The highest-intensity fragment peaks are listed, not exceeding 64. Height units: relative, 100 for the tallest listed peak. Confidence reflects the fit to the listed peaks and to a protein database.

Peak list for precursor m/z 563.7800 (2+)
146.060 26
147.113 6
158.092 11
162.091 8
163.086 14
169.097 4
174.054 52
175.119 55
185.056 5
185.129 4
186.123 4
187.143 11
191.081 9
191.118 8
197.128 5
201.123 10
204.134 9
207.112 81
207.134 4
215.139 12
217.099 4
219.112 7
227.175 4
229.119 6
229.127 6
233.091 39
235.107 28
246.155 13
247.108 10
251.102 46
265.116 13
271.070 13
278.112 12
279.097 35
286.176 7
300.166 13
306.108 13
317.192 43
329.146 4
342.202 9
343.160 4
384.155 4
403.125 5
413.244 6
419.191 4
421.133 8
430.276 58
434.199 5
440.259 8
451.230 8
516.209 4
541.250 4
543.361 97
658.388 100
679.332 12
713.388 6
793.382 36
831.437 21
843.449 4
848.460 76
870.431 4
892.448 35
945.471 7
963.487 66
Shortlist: {"YDW(+3.99)DLLAAR": "high"}
Mods: oxidation to kynurenine on W3; Theoretical neutral mass: 1125.5455 Da; Precursor mass error: -0.0 ppm; Bond coverage: 8 of 8; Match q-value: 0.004; Organism: Homo sapiens; Neutral mass: 1125.545 Da; Residues the ladder does not order: none
Assigned peaks: 158.092 y1-NH3+, 175.119 y1+, 185.129 LA internal, 201.123 DL-CO internal, 227.175 LL internal, 229.119 DL internal, 229.127 y2-NH3+, 246.155 y2+, 251.102 a2+, 278.112 DW(+3.99)-CO internal, 279.097 b2+, 300.166 y3-NH3+, 306.108 DW(+3.99) internal, 317.192 y3+, 342.202 DLL internal, 419.191 W(+3.99)DL internal, 421.133 DW(+3.99)D internal, 430.276 y4+, 543.361 y5+, 658.388 y6+, 831.437 y7-NH3+, 848.460 y7+, 945.471 y8-H2O+, 963.487 y8+

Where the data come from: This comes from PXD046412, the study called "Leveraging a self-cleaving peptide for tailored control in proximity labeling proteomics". Derived from Homo sapiens. Experimental condition: material: cells; extract: streptavidin pull-down of biotinylated proteins. Digested with trypsin. Instrument: Q Exactive HF. Fragments with a clear isotope pattern were recalculated as singly charged ions.